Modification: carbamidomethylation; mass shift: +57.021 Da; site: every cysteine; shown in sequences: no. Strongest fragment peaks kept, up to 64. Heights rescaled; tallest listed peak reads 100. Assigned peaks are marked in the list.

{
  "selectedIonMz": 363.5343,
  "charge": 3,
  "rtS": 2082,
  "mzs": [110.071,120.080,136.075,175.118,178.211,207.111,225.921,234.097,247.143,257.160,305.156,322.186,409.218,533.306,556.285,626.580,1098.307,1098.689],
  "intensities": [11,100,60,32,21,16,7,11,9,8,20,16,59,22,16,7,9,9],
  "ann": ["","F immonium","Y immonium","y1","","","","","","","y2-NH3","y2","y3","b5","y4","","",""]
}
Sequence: KALGYFSFR [98%]
Elemental formula: C53H77N13O12 | Intensity explained: 75% | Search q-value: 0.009 | From protein: ATP synthase gamma chain (atpG, A0R201) | Position in protein: 122-130 | Organism: Mycolicibacterium smegmatis | Precursor neutral mass: 1087.581 Da

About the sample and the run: Taxonomy: Mycolicibacterium smegmatis. Recorded for this sample: material: cells; genotype: CarD-FLAG; treatment: anhydrotetracycline induction; dose: 1 ng/mL anhydrotetracycline; time: stationary phase (24 h); medium: Middlebrook 7H9 with 0.2% glycerol and 0.05% Tween 80; extract: anti-FLAG immunoprecipitation eluate. The sample was digested using trypsin. MS2 spectra: HCD, acquired on Orbitrap Fusion Lumos.